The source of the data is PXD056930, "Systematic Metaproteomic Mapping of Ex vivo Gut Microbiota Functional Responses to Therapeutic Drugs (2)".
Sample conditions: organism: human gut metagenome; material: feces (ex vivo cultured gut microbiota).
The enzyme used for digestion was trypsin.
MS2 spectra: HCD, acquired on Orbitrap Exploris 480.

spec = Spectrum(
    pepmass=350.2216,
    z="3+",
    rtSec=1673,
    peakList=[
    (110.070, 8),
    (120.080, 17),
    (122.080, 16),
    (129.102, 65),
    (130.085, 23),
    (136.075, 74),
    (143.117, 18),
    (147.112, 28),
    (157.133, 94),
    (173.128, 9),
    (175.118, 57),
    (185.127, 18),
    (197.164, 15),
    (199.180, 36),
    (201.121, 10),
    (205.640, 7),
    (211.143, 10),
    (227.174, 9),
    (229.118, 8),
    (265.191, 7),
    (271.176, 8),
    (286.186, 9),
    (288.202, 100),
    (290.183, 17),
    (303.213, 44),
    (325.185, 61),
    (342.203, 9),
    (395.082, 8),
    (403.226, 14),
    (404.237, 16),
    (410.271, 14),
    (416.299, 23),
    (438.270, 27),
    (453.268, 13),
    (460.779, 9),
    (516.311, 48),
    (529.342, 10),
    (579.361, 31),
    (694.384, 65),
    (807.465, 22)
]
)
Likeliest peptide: KLLDYLKR [firm]
Molecular formula: C49H85N13O12 | Theoretical neutral mass: 1047.6441 Da | Error: -1.0 ppm | Matched intensity: 36% | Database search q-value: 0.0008 | Neutral mass: 1047.643 Da | Order not fixed by the main ion series: none
Peaks accounted for: Y immonium (136.075), y1 (175.118), y2-17 (286.186), y4^2 (290.183), y2 (303.213), int. LLD (342.203), y6^2 (404.237), y3 (416.299), b4-17 (453.268), y7^2 (460.779), y4 (579.361), y5 (694.384), y6 (807.465)